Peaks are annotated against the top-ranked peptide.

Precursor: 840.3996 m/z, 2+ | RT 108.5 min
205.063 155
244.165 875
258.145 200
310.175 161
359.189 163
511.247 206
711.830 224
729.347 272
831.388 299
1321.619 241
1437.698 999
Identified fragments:
- 310.175: y2 +YK
- 511.247: y5 +GGS
- 729.347: y7 +FA
- 1321.619: y12
- 711.830: y13^2 +T
- 258.145: b3 +SGL
- 359.189: b4 +T
- 831.388: parent-H2O^2
Sequence: SGLTSDKFDFAGGSYK
Probability: 0.90
Chemical formula: C75H110N18O26; Calculated mass: 1678.7839 Da; Explained intensity: 47%; Backbone bonds with an ion: 5 of 15; Protein: Probable porin (PA3038, Q9HZH0); Precursor neutral mass: 1678.785 Da; Order not shown by the fragments: S1-L3, S5-D9, F10-A11, G12-S14, Y15-K16

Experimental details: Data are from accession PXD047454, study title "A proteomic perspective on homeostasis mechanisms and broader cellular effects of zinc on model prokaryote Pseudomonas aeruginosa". The sample originates from Pseudomonas aeruginosa PAO1. Sample details: material: cells; medium: M9 minimal medium; time: 16 h (mid-log phase). Digestion: trypsin. MS used: Q Exactive.